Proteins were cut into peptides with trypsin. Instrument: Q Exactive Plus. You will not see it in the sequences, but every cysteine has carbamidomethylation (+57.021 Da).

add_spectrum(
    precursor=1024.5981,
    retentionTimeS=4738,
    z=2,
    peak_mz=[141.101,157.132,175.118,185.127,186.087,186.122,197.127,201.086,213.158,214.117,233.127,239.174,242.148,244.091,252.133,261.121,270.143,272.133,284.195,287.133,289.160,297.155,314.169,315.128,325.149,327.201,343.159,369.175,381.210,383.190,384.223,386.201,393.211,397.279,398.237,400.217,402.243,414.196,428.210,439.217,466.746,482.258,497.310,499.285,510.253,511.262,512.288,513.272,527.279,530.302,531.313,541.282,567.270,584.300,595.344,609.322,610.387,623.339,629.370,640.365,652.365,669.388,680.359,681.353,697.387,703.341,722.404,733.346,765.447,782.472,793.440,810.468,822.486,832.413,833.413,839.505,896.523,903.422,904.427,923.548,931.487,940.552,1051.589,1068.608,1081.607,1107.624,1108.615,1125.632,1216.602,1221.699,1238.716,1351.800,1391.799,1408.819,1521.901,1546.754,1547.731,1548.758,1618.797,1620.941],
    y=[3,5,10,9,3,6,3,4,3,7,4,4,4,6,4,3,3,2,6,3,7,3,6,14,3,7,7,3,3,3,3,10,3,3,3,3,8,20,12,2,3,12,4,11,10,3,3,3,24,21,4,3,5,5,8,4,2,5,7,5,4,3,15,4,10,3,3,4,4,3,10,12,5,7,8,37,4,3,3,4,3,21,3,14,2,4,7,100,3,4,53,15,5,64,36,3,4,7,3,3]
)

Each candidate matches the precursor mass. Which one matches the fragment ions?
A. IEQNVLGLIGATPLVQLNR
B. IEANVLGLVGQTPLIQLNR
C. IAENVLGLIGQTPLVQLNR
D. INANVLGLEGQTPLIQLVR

Answer: C
Ion matches (b and y): 13 for A, 14 for B, 21 for C and 2 for D.

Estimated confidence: 0.99
Fragment ions:
- y10, 1125.632
- y13, 1408.819
- y11, 1238.716
- y7, 839.505
- y14, 1521.901
- b5, 527.279
- y8, 940.552
- y4, 530.302
- AENV internal, 414.196
- b7-NH3, 680.359
- y12, 1351.800
- y9, 1068.608
- AEN internal, 315.128
- b8, 810.468
- b4, 428.210
- a5, 499.285
- b5-NH3, 510.253
- b7, 697.387
- y1, 175.118
- b8-NH3, 793.440
- b2, 185.127
- y3, 402.243
- NV internal, 214.117
- NVL internal, 327.201
- ENV internal, 343.159
- y2, 289.160
- y5, 629.370
- b3, 314.169
- LGL internal, 284.195
- EN internal, 244.091
- NV-CO internal, 186.122
- b6-NH3, 623.339
- b6, 640.365
- a2, 157.132
- y7-NH3, 822.486
- y13-NH3, 1391.799
- b9, 923.548
- QL internal, 242.148
- y11-NH3, 1221.699
- AE internal, 201.086
- y10-H2O, 1107.624
- y4-NH3, 513.272
- y9-NH3, 1051.589
- y4-H2O, 512.288
- GQT internal, 287.133
- VL internal, 213.158
- a4, 400.217
- NVLG internal, 384.223
- LGLI internal, 397.279
- ENV-H2O internal, 325.149
- a8, 782.472
- a7, 669.388
- GQ internal, 186.087
- y2-NH3, 272.133